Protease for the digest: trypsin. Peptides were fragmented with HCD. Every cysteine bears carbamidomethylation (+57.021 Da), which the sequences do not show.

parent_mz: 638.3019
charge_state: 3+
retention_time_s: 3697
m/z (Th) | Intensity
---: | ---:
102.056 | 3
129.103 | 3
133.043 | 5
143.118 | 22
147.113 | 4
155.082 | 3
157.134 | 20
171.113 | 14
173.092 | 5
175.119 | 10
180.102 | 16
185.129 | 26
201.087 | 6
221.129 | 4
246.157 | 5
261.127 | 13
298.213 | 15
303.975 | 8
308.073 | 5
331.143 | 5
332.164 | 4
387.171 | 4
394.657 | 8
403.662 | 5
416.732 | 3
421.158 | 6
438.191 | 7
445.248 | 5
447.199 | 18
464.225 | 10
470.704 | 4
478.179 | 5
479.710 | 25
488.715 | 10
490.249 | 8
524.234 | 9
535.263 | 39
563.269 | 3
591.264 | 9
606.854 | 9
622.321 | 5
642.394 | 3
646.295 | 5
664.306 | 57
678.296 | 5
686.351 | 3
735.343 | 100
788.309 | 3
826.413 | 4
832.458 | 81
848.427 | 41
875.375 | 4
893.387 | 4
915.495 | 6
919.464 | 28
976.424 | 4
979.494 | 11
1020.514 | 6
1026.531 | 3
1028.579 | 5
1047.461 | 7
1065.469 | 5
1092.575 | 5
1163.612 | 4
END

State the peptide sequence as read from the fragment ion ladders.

The precursor, m/z 638.3019 with charge state 3+, has neutral mass 1911.884 Da.

In the y series, reading runs from the C-terminus and begins at water plus a proton (19.018):
y1 175.119: +156.101 = R
y2 246.157: +71.038 = A
y ion 464.225: +218.068 = a mass that would fit A + M(+15.99), or M + S
y ion 535.263: +71.038 = A
y ion 664.306: +129.043 = E
y ion 735.343: +71.037 = A
y ion 848.427: +113.084 = L/I
y ion 919.464: +71.037 = A
y ion 1020.514: +101.050 = T
MH+ exceeds the last y ion by 892.38, corresponding to an unread stretch

b ladder (N-terminus first), start = proton (1.007):
b2 171.113: +170.106 = a mass that would fit A + V, or G + L/I
b3 331.143: +160.030 = C(+57.02)
b4 478.179: +147.036 = M(+15.99)
b5 591.264: +113.085 = L/I
b6 678.296: +87.032 = S
b8 893.387: +215.091 = a mass that would fit N + T, or Q + S
b10 1065.469: +172.082 = a mass that would fit A + T

What the steps support is [gap 170.106]CM[+15.9949]LS[gap 215.091]TALAEA[gap 218.068]AR; they leave the rest open. I and L are not distinguished.

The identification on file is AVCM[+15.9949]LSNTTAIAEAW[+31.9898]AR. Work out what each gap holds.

The gap of 170.106 is AV, calculated 170.106.
The gap of 215.091 is NT, calculated 215.091.
The gap of 218.068 is W[+31.9898], calculated 218.069.
The whole peptide comes to 1911.882 Da, against 1911.884 measured.

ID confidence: 90%
Fragment annotation: 175.12 (y1) | 246.16 (y2) | 464.23 (y3) | 535.26 (y4) | 664.31 (y5) | 735.34 (y6) | 848.43 (y7) | 919.46 (y8) | 1020.51 (y9) | 171.11 (b2) | 331.14 (b3) | 478.18 (b4) | 591.26 (b5) | 678.30 (b6) | 893.39 (b8) | 1065.47 (b10) | 447.20 (y3-NH3) | 646.30 (y5-H2O) | 875.38 (b8-H2O) | 976.42 (b9-H2O) | 1047.46 (b10-H2O) | 143.12 (a2) | 563.27 (a5) | 155.08 (int(TA-H2O)) | 157.13 (int(AI-CO)) | 173.09 (int(TA)) | 185.13 (int(AI)) | 201.09 (int(AE)) | 261.13 (int(M[+15.9949]L)) | 308.07 (int(CM[+15.9949])) | 421.16 (int(CM[+15.9949]L)) | 102.06 (imm(E)) | 133.04 (imm(C(cam)))